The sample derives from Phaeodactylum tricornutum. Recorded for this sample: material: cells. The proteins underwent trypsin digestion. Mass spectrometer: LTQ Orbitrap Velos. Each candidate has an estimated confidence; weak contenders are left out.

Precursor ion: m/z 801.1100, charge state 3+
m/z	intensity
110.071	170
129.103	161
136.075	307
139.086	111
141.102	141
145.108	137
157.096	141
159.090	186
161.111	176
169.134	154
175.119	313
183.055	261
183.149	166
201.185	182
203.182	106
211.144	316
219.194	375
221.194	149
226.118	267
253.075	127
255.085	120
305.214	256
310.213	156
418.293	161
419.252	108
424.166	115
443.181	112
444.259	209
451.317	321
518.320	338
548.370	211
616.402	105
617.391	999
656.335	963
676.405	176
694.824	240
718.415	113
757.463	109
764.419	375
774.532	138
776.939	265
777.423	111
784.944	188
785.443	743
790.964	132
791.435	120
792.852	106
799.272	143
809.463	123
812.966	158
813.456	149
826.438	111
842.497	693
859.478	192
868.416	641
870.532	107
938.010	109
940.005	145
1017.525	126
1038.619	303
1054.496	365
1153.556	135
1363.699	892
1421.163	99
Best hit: [iTRAQ8plex]-NVVPQPVPLVWPDPDTAPR, probability 99%
Modifications: an iTRAQ 8-plex tag on the N-terminus
Chemical formula: C104[13C]7H173N28[15N]O30
Monoisotopic mass: 2400.3108 Da
Share of listed intensity explained: 42%
Backbone bonds with an ion: 11 of 18
Neutral mass: 2400.308 Da
Order not shown by the fragments: P4-Q5, P6-V7, P8-L9, P12-D13, P14-D15, T16-P18
Identified fragments: 175.119 = y1, 444.259 = y4, 656.335 = y6, 868.416 = y8, 1054.496 = y9, 1153.556 = y10, 1363.699 = y12, 419.252 = b1, 518.320 = b2, 617.391 = b3, 842.497 = b5, 1038.619 = b7, 310.213 = VPL internal, 159.090 = imm. W, 305.214 = tag ion